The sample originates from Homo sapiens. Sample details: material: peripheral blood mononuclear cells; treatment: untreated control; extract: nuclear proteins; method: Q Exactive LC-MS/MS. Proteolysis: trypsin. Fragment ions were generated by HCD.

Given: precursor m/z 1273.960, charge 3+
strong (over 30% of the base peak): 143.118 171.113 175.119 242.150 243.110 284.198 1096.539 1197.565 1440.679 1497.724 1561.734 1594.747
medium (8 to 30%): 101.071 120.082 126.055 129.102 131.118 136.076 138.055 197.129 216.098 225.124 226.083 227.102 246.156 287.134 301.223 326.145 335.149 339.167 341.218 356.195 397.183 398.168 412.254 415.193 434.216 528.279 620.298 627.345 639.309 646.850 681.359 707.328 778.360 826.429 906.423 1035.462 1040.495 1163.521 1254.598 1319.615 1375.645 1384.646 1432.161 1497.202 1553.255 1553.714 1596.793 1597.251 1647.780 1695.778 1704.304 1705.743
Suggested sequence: AVLQNTAQ(deam)INQMLSDLNRVDFANVQEQASWVC(cam)R
Estimated confidence: more likely than not, 75%
Other candidates: AVLQNTAQINQMLSDLNRVDFANVQEQASWVC(cam)R isolated at M+1 - less likely, 10%; AVLQNTAQINQ(deam)MLSDLNRVDFANVQEQASWVC(cam)R - less likely, 5%; AVLQNTAQIN(deam)QMLSDLNRVDFANVQEQASWVC(cam)R - less likely, 5%
Measured neutral mass: 3818.858 Da
Matched peaks (best match):
| m/z | ion |
|---|---|
| 175.12 | y1 |
| 335.15 | y2 |
| 434.22 | y3 |
| 620.30 | y4 |
| 707.33 | y5 |
| 778.36 | y6 |
| 906.42 | y7 |
| 1035.46 | y8 |
| 1163.52 | y9 |
| 1594.75 | y13 |
| 1096.54 | y18^2 |
| 1197.57 | y20^2 |
| 1319.62 | y22^2 |
| 1440.68 | y24^2 |
| 1497.20 | y25^2 |
| 1561.73 | y26^2 |
| 1597.25 | y27^2 |
| 1647.78 | y28^2 |
| 171.11 | b2 |
| 284.20 | b3 |
| 412.25 | b4 |
| 627.35 | b6 |
| 1432.16 | y24-NH3^2 |
| 1553.26 | y26-NH3^2 |
| 1695.78 | y29-H2O^2 |
| 681.36 | b7-NH3 |
| 143.12 | a2 |
| 216.10 | NT internal |
| 242.15 | LQ internal |
| 243.11 | QN internal |
| 287.13 | NTA internal |
| 341.22 | VLQ internal |
| 356.20 | LQN internal |
| 415.19 | QNTA internal |
| 101.07 | imm(Q) |
| 120.08 | imm(F) |